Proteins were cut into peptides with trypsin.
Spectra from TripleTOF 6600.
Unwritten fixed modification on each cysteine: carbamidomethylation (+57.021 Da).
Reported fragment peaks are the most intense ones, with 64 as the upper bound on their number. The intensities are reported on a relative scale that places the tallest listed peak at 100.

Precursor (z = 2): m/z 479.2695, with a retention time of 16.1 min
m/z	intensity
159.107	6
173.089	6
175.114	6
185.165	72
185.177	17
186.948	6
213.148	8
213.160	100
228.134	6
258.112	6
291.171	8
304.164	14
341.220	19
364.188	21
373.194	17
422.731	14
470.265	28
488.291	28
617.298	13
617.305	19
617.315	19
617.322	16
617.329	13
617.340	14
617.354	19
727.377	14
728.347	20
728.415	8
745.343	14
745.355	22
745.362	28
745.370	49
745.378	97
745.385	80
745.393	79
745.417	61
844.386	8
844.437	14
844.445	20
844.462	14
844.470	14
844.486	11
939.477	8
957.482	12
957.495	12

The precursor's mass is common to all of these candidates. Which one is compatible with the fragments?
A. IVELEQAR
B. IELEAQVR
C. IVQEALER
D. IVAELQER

(C)
Count the b and y ions that match: 5 for A, 2 for B, 10 for C and 6 for D.

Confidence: fairly high
Identified fragments:
304.164	y(2)
488.291	y(4)
617.322	y(5)
745.385	y(6)
373.194	y(6)++
844.445	y(7)
422.731	y(7)++
213.160	b(2)
341.220	b(3)
470.265	b(4)
727.377	y(6)-H2O
728.347	y(6)-NH3
364.188	y(6)-H2O++
185.165	a(2)
228.134	VQ internal